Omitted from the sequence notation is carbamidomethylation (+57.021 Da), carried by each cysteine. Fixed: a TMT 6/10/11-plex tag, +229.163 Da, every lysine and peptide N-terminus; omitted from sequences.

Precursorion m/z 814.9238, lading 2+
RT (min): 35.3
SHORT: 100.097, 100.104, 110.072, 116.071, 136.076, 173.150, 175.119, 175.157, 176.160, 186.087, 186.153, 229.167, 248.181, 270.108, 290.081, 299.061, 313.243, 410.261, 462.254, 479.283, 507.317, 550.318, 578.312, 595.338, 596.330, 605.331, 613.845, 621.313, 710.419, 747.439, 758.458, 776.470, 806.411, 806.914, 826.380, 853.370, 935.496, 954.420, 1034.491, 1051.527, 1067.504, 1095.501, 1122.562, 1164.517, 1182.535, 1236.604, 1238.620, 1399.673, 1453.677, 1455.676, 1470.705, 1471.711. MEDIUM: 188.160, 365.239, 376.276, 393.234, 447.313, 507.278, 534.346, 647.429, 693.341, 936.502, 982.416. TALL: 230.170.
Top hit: YNADCELSAK (very strong)
Modifications: only the fixed ones; Formula: C64[13C]8H115N15[15N]2O23S; Monoisotopic mass: 1627.8282 Da; From protein: Metaxin (Mtx3, D3YTP3); Position in protein: 78-87; Neutral mass: 1627.833 Da; Order not shown by the fragments: none
Marked peaks: y1 +K 376.276, y2 +A 447.313, y3 +S 534.346, y4 +L 647.429, y5 +E 776.470, y6 +C 936.502, y7 +D 1051.527, y8 +A 1122.562, y9 +N 1236.604, b1 +Y 393.234, b2 +N 507.278, b3 +A 578.312, b4 +D 693.341, b5 +C 853.370, b6 +E 982.416, b7 +L 1095.501, b8 +S 1182.535, y5-H2O 758.458, y7-NH3 1034.491, b8-H2O 1164.517, a1 365.239, a2 479.283, a3 550.318, a6 954.420, a7 1067.504, precursor-NH3(2+) 806.411, internal-NA 186.087, internal-CE 290.081, imm(Y) 136.076, intact tag 230.170, precursor-NH3(2+)+i 806.914

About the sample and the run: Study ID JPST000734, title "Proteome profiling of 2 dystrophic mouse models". Organism of origin: Mus musculus. Proteome profiling of tibialis anterior muscle from wild-type C57BL/6 mice and two dystrophin-deficient Duchenne muscular dystrophy models (mdx and mdx52) at three ages, with three mice per group. Each age was analysed as one TMT10 set containing all three genotypes, then fractionated by peptide isoelectric focusing. Experimental condition: strain: C57BL/6 background; material: tibialis anterior muscle; health: mixed: healthy and Duchenne muscular dystrophy models; time: 16 weeks of age; multiplexed genotypes: wild type, mdx, mdx52 (3 mice each); fraction: IEF fraction 40. The proteins underwent trypsin digestion. Acquisition details: instrument Q Exactive, fragmentation HCD.